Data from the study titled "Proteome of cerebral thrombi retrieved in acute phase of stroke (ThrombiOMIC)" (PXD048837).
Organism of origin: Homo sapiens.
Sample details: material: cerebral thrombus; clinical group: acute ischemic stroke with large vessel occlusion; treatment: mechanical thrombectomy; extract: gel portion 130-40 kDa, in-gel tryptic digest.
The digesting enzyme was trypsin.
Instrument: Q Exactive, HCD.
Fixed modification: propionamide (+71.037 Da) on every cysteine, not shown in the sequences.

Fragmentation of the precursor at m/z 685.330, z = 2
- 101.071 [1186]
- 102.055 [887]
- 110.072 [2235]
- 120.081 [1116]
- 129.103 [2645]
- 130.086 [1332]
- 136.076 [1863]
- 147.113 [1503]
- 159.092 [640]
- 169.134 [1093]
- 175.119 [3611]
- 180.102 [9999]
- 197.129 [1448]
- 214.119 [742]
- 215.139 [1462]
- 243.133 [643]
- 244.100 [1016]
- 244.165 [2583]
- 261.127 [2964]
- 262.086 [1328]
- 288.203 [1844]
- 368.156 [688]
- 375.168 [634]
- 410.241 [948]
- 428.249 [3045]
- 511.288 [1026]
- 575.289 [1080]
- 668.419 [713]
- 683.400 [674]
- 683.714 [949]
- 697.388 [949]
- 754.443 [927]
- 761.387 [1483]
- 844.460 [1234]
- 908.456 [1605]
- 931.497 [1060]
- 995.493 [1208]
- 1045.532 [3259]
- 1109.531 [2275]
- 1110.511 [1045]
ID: IM(+15.99)NSFSVM(+15.99)PSPK - 99%
Modified residues: oxidation on M2 and oxidation on M8
Elemental formula: C59H96N14O19S2
Backbone bonds with an ion: 8 of 11
Neutral mass: 1368.645 Da
Order not fixed by the main ion series: I1-M2, S6-V7, P9-S10
Peaks accounted for: 120.081 (Imm-F); 129.103 (y1-18); 130.086 (y1-17); 147.113 (y1); 197.129 (b2-64); 244.165 (y2); 261.127 (b2); 375.168 (b3); 410.241 (y4-18); 428.249 (y4); 511.288 (y5-64); 575.289 (y5); 697.388 (y7-64); 761.387 (y7); 844.460 (y8-64); 908.456 (y8); 995.493 (y9); 1045.532 (y10-64); 1109.531 (y10)